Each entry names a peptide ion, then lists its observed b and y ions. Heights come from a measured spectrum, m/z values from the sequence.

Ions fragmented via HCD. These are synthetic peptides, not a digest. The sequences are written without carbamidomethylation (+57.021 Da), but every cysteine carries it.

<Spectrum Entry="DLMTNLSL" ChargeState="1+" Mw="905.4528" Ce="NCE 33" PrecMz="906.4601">
<peak_mz>132.102 219.134 229.118 332.218 360.159 446.261 461.206 688.333</peak_mz>
<RelativeIntensity>9 13 100 9 47 6 26 22</RelativeIntensity>
<ann>"y1" "y2" "b2" "y3" "b3" "y4" "b4" "b6"</ann>
</Spectrum>

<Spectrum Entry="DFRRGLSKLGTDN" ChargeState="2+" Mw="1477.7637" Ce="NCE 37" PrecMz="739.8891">
<peak_mz>133.061 248.088 263.103 349.135 373.209 406.157 416.725 419.204 480.772 519.241 537.314 565.825 575.305 608.841 616.349 632.326 647.336 673.862 682.376 734.368 745.410 832.442 904.473 960.537 1060.575</peak_mz>
<RelativeIntensity>4 6 1 2 1 2 1 3 10 2 3 3 2 2 32 1 3 100 34 1 1 7 1 1 1</RelativeIntensity>
<ann>"y1" "y2" "b2" "y3" "b6²⁺" "y4" "b7²⁺" "b3" "b8²⁺" "y5" "b9²⁺" "b10²⁺" "b4" "y11²⁺" "b11²⁺" "b5" "y6" "b12²⁺" "y12²⁺" "y7" "b6" "b7" "y9" "b8" "y10"</ann>
</Spectrum>

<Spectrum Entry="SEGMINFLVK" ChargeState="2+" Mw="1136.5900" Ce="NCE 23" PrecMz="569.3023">
<peak_mz>147.113 217.082 246.181 274.103 359.265 367.234 405.144 432.754 461.265 506.334 518.228 525.786 620.377 632.271 733.461 779.339 864.501 892.423 921.523 991.492 1050.565</peak_mz>
<RelativeIntensity>9 58 5 17 2 1 12 1 3 4 5 4 20 1 35 1 8 2 100 3 1</RelativeIntensity>
<ann>"y1" "b2" "y2" "b3" "y3" "y6²⁺" "b4" "y7²⁺" "y8²⁺" "y4" "b5" "y9²⁺" "y5" "b6" "y6" "b7" "y7" "b8" "y8" "b9" "y9"</ann>
</Spectrum>

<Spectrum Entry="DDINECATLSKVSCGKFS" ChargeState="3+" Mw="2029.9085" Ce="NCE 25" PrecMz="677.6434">
<peak_mz>106.050 231.061 253.118 344.145 438.235 456.734 458.188 500.250 556.792 587.231 598.265 607.316 642.834 685.297 722.850 784.366 787.371 844.393 900.935 912.461 963.440 999.493 1915.889</peak_mz>
<RelativeIntensity>12 23 9 15 3 4 4 7 8 3 6 11 13 11 33 4 39 100 20 23 6 4 3</RelativeIntensity>
<ann>"y1" "b2" "y2" "b3" "y4" "y8²⁺" "b4" "y9²⁺" "y10²⁺" "b5" "y5" "y11²⁺" "y12²⁺" "y6" "y13²⁺" "y7" "y14²⁺" "y15²⁺" "y16²⁺" "y8" "b17²⁺" "y9" "y17"</ann>
</Spectrum>

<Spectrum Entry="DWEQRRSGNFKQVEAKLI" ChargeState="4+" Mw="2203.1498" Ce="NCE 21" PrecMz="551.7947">
<peak_mz>132.102 245.186 302.114 336.718 400.747 436.212 444.318 468.897 511.583 544.606 565.260 573.361 587.620 592.008 611.299 638.794 653.998 672.429 691.692 702.842 766.871 800.488</peak_mz>
<RelativeIntensity>36 27 4 7 30 3 10 14 26 47 7 30 14 14 10 21 85 33 94 100 13 10</RelativeIntensity>
<ann>"y1" "y2" "b2" "y6²⁺" "y7²⁺" "b6²⁺" "y4" "b11³⁺" "b12³⁺" "b13³⁺" "b9²⁺" "y5" "b14³⁺" "y15³⁺" "b15³⁺" "b10²⁺" "b16³⁺" "y6" "b17³⁺" "b11²⁺" "b12²⁺" "y7"</ann>
</Spectrum>

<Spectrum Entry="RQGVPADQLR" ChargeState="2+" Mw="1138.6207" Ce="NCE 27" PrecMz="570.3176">
<peak_mz>175.119 416.262 441.257 483.262 531.289 609.347 699.378 724.374 852.432 855.468 965.516 983.527</peak_mz>
<RelativeIntensity>21 92 20 3 4 4 9 100 13 7 17 23</RelativeIntensity>
<ann>"y1" "y3" "b4" "b9²⁺" "y4" "b6" "y6" "b7" "b8" "y8" "b9" "y9"</ann>
</Spectrum>

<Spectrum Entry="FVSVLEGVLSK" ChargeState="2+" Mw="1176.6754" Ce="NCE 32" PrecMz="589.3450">
<peak_mz>147.113 234.145 247.144 334.176 347.229 373.226 433.245 446.297 503.319 632.361 732.393 745.445 831.461 844.514 931.546 1030.614</peak_mz>
<RelativeIntensity>8 17 42 13 24 2 2 4 23 22 1 39 1 13 100 4</RelativeIntensity>
<ann>"y1" "y2" "b2" "b3" "y3" "y7²⁺" "b4" "y4" "y5" "y6" "b7" "y7" "b8" "y8" "y9" "y10"</ann>
</Spectrum>

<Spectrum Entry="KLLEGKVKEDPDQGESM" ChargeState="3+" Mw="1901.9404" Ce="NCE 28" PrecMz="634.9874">
<peak_mz>150.058 237.090 242.186 355.270 484.313 551.213 570.835 669.429 676.875 740.904 763.293 768.498 769.415 831.388 833.936 877.452 887.930 1140.662</peak_mz>
<RelativeIntensity>55 92 8 4 5 3 23 5 26 25 10 5 32 5 100 49 6 5</RelativeIntensity>
<ann>"y1" "y2" "b2" "b3" "b4" "y5" "b10²⁺" "b6" "b12²⁺" "b13²⁺" "y7" "b7" "b14²⁺" "y15²⁺" "b15²⁺" "b16²⁺" "y16²⁺" "b10"</ann>
</Spectrum>

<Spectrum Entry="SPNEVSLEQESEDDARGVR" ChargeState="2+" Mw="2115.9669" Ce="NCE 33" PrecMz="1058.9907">
<peak_mz>175.119 185.092 299.135 331.209 428.178 527.246 558.347 614.278 631.292 673.374 695.813 727.362 752.355 788.401 795.871 845.406 856.405 909.927 917.444 966.948 984.463 1004.476 1015.475 1113.506 1261.577 1390.619 1559.634</peak_mz>
<RelativeIntensity>33 5 3 21 42 30 100 11 9 65 5 5 5 5 16 34 13 14 3 30 3 21 10 6 13 4 10</RelativeIntensity>
<ann>"y1" "b2" "b3" "y3" "b4" "b5" "y5" "b6" "y11²⁺" "y6" "y12²⁺" "b7" "y13²⁺" "y7" "y14²⁺" "y15²⁺" "b8" "y16²⁺" "y8" "y17²⁺" "b9" "y9" "y18²⁺" "b10" "y11" "y12" "b14"</ann>
</Spectrum>

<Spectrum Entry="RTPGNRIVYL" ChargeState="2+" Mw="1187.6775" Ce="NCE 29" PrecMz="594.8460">
<peak_mz>132.102 258.156 295.165 341.691 398.233 447.767 466.272 516.795 526.273 529.299 931.536 1032.584</peak_mz>
<RelativeIntensity>10 38 93 54 19 44 33 17 6 91 100 68</RelativeIntensity>
<ann>"y1" "b2" "y2" "b6²⁺" "b7²⁺" "b8²⁺" "y8²⁺" "y9²⁺" "b5" "b9²⁺" "y8" "y9"</ann>
</Spectrum>

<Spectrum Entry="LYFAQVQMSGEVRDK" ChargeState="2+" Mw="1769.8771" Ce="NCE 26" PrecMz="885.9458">
<peak_mz>147.113 277.155 418.241 424.223 495.260 623.319 674.338 703.373 722.387 747.872 790.405 829.404 850.446 921.446 1049.504 1148.573 1276.631 1347.669</peak_mz>
<RelativeIntensity>10 40 8 26 10 15 38 32 27 100 42 23 10 36 98 53 39 12</RelativeIntensity>
<ann>"y1" "b2" "y3" "b3" "b4" "b5" "y12²⁺" "y6" "b6" "y13²⁺" "y7" "y14²⁺" "b7" "y8" "y9" "y10" "y11" "y12"</ann>
</Spectrum>

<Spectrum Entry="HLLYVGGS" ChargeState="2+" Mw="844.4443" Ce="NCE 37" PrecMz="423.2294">
<peak_mz>106.050 163.071 220.093 251.150 264.152 364.234 527.298 626.366 683.388</peak_mz>
<RelativeIntensity>13 25 2 100 1 57 53 2 1</RelativeIntensity>
<ann>"y1" "y2" "y3" "b2" "b4²⁺" "b3" "b4" "b5" "b6"</ann>
</Spectrum>